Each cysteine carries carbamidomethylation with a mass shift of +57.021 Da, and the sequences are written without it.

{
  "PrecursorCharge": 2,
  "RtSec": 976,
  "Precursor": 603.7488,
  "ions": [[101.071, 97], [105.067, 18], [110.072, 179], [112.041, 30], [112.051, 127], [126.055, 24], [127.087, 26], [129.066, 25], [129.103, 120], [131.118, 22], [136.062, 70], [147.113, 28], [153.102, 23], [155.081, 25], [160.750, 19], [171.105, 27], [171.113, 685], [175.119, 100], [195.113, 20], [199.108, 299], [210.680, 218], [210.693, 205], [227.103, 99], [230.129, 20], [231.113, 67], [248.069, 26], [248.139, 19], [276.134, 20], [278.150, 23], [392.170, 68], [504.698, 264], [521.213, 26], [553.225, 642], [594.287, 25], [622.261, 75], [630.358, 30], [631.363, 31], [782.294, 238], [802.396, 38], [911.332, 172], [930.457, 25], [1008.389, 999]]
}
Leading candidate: TPPECTECGR (high)
Elemental formula: C46H75N15O19S2 | Error: +2.1 ppm | Bond coverage: 8 of 9 | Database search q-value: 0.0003
Explained peaks:
- a2, 171.113
- y1, 175.119
- int PP, 195.113
- b2, 199.108
- int PE, 227.103
- b3-H2O, 278.150
- y3, 392.170
- y8^2, 504.698
- y4, 521.213
- y9^2, 553.225
- y5, 622.261
- y6, 782.294
- y7, 911.332
- y8, 1008.389

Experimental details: Origin (species): Macrostomum lignano. Conditions of this sample: strain: DV1; material: tail tissue; extract: deglycosylated. The protein sample was treated with trypsin for digestion. Acquisition details: instrument Q Exactive, fragmentation HCD.